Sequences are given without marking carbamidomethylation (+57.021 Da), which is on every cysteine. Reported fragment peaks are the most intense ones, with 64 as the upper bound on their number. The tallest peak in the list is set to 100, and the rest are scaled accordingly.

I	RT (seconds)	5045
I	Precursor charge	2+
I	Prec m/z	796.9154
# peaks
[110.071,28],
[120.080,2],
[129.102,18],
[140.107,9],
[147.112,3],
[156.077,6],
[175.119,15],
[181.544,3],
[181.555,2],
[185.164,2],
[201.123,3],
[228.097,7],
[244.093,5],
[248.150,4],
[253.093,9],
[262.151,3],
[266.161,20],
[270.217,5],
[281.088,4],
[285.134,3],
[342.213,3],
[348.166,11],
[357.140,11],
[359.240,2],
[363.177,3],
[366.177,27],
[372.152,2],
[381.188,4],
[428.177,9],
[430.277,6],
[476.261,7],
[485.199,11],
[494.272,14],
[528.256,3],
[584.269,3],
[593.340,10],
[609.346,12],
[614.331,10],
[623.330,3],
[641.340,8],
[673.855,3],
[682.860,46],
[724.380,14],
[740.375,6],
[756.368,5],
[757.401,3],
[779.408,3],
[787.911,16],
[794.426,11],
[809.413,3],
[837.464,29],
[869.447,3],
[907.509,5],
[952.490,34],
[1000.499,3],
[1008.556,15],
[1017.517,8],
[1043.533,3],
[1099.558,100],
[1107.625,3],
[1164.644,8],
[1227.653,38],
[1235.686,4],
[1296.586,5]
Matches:
* LDHKFDLMYAK[Propionyl]R (prob. 0.90)
Molecular formula: C73H113N19O19S
Theoretical neutral mass: 1591.8181 Da
Mass error: -1.2 ppm
Explained intensity: 71%
Bond coverage: 11 of 11
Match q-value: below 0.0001
Assignments: y8 (1099.558); y10++ (682.860); y9 (1227.653); y7 (952.490); y6 (837.464); imm. H (110.071); b3 (366.177); internal HK (266.161); parent-H2O++ (787.911); y1 (175.119); y5 (724.380); b4 (494.272); b3-H2O (348.166); y4 (593.340); y9++ (614.331); internal DH (253.093); b5 (641.340); b4-H2O (476.261); y3 (430.277); y11++ (740.375); b6 (756.368); internal DHK (381.188); b5-H2O (623.330); b8 (1000.499); internal DHKF (528.256); y10-H2O++ (673.855); y2-NH3 (342.213); b7 (869.447); a2 (201.123); imm. F (120.080); y2 (359.240)

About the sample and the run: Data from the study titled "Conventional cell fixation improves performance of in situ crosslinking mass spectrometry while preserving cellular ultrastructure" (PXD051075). Organisms in this study: Escherichia coli and Homo sapiens. Sample details: strain: A549; material: cells; treatment: no fixation; dose: 1 mM labeling reagent; time: 30 min labeling; medium: Ham's F-12K with 10% FBS. For digestion, trypsin was used. Data were collected with HCD fragmentation on Orbitrap Eclipse.